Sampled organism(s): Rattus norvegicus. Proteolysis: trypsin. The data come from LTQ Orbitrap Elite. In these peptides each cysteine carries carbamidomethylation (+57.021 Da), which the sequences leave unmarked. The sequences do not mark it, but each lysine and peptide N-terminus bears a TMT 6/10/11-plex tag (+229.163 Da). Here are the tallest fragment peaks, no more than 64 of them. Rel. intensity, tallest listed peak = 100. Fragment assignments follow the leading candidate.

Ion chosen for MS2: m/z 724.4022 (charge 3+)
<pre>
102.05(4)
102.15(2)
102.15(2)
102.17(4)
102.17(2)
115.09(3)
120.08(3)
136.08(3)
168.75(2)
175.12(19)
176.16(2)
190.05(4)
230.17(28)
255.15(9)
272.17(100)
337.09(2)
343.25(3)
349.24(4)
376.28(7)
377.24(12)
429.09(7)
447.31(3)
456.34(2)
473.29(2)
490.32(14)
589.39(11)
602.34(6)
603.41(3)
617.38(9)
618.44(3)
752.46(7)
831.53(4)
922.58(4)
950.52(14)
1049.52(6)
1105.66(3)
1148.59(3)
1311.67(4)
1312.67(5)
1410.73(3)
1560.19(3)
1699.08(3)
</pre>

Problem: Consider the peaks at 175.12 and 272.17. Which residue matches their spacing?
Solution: A gap of 97.05 fits proline (P), residue mass 97.05.

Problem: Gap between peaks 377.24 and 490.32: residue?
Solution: Gap of 113.08 observed, consistent with residue mass 113.08 for leucine or isoleucine (L/I).

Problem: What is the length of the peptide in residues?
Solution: It has 14 residues.

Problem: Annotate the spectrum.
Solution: 102.05 immonium E; 120.08 immonium F; 136.08 immonium Y; 175.12 y1; 230.17 intact tag; 255.15 y2-17; 272.17 y2; 349.24 a1; 377.24 b1; 473.29 internal KD; 490.32 b2; 589.39 b3; 602.34 internal DEK; 752.46 b4; 950.52 b12(2+)

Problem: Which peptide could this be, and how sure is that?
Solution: FLVYVANFDEKDPR
Probability: 0.99

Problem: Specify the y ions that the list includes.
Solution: y1 and y2.

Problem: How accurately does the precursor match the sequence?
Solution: The calculated m/z comes out at 724.4016, for an error of +0.9 ppm.